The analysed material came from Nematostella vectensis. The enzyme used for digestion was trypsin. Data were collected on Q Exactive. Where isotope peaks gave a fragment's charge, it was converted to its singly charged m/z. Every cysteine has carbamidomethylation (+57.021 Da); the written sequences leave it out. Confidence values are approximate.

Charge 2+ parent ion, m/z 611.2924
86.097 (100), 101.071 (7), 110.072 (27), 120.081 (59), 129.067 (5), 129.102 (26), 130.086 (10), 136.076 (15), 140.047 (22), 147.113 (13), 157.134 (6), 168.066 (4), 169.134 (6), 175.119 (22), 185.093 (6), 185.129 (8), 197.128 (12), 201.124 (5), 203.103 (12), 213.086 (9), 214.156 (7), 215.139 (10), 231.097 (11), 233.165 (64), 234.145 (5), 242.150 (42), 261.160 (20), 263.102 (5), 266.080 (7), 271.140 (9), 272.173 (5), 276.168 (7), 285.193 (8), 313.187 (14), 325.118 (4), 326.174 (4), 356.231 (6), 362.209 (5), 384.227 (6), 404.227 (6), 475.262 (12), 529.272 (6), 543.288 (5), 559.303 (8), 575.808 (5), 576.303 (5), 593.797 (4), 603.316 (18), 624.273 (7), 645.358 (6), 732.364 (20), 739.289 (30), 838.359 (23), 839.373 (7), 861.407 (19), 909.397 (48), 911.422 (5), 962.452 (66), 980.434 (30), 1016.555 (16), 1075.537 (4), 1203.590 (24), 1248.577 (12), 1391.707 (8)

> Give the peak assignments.
147.113 is y1, 234.145 is y2, 624.273 is y5, 739.289 is y6, 838.359 is y7, 909.397 is y8, 980.434 is y9, 129.067 is b2, 242.150 is b3, 313.187 is b4, 384.227 is b5, 129.102 is y1-H2O, 130.086 is y1-NH3, 101.071 is a2, 214.156 is a3, 285.193 is a4, 356.231 is a5, 86.097 is L/I immonium

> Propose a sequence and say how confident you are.
GALAAVDCTESK (prob. 99%)